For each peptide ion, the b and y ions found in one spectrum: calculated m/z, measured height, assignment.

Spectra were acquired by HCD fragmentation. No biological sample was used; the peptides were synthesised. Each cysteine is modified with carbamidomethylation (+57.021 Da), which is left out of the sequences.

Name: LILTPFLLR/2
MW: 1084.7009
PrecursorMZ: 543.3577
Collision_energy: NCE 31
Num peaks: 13
175.119 6 y1
227.175 42 b2
288.203 1 y2
323.208 18 y5++
340.259 5 b3
373.732 2 y6++
401.287 1 y3
441.307 3 b4
548.355 3 y4
645.408 61 y5
746.456 36 y6
859.540 100 y7
972.624 5 y8

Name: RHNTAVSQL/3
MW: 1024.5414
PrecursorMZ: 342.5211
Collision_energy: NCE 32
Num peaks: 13
132.102 29 y1
147.587 6 b2++
204.609 17 b3++
255.133 100 b4++
290.651 39 b5++
294.167 13 b2
340.185 4 b6++
383.701 5 b7++
408.210 12 b3
509.258 21 b4
580.295 79 b5
679.363 15 b6
766.395 3 b7

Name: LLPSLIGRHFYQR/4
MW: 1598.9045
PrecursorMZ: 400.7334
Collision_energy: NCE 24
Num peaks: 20
175.119 1 y1
227.175 10 b2
303.178 1 y2
307.158 1 y4++
359.530 1 y8+++
375.688 1 y5++
397.224 1 y9+++
411.260 1 b4
426.235 3 y10+++
453.738 1 y6++
458.586 100 y11+++
466.241 2 y3
482.249 12 y7++
496.281 1 y12+++
538.791 17 y8++
595.333 30 y9++
613.309 1 y4
638.849 68 y10++
687.375 2 y11++
750.368 1 y5